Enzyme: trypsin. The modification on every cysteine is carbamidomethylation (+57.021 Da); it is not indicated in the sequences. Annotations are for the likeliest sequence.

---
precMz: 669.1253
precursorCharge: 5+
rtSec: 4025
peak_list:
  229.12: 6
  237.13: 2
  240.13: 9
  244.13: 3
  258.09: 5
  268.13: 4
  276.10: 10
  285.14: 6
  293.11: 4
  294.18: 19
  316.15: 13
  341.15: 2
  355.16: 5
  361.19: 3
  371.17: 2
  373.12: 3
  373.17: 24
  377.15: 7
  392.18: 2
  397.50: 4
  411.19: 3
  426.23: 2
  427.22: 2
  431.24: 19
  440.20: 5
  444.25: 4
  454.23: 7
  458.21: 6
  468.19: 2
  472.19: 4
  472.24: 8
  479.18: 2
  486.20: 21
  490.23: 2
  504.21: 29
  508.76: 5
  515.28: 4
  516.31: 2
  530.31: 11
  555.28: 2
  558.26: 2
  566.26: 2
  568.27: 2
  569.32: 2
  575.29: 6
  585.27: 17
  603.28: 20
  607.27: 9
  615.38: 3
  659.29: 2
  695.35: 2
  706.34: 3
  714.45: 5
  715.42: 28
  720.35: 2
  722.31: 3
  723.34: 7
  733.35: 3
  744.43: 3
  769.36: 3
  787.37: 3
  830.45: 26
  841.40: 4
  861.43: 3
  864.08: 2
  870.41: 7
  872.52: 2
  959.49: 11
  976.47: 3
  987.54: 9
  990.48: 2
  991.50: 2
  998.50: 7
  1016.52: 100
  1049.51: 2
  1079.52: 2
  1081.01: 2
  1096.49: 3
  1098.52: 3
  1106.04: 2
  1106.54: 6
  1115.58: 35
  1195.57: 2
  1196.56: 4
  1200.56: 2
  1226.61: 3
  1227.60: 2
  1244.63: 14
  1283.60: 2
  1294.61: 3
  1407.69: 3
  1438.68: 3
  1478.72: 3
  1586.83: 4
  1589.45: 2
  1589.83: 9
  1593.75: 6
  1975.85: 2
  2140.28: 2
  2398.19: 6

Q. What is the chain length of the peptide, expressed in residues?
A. 31 residues.

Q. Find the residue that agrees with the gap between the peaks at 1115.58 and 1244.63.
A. Spacing 129.05 -> glutamate (E), residue mass 129.04.

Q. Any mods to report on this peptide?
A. No, none to report.

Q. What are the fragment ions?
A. 237.13 [int VH], 244.13 [int KD], 258.09 [b3-H2O], 276.10 [b3], 285.14 [int HF], 293.11 [int YE], 294.18 [y2], 316.15 [int SLD], 371.17 [b4-H2O], 373.17 [int GSLD], 377.15 [int NDF], 392.18 [int YEV], 431.24 [y3], 479.18 [int DAYE], 486.20 [b5-H2O], 490.23 [int NDFL], 504.21 [b5], 508.76 [y9++], 530.31 [y4], 575.29 [a6], 585.27 [b6-H2O], 603.28 [b6], 695.35 [y12-H2O++], 715.42 [y6], 769.36 [b8-H2O], 787.37 [b8], 830.45 [y7], 861.43 [y15++], 870.41 [b9-H2O], 959.49 [y8], 991.50 [y17++], 998.50 [y9-H2O], 1016.52 [y9], 1106.04 [y19++], 1115.58 [y10], 1226.61 [y11-H2O], 1227.60 [y22++], 1244.63 [y11], 1407.69 [y12], 1478.72 [y13], 1593.75 [y14]

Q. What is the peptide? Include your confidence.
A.
1. MGSLDVPSTGSVNDFLKDAYEVGEDGKVHFK - 99%

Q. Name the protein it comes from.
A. Major egg antigen (P12812), residues 112 to 142 (not unique: other genes encoding it, 2).

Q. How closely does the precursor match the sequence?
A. The mass error is -0.6 ppm, as the calculated m/z is 669.1257.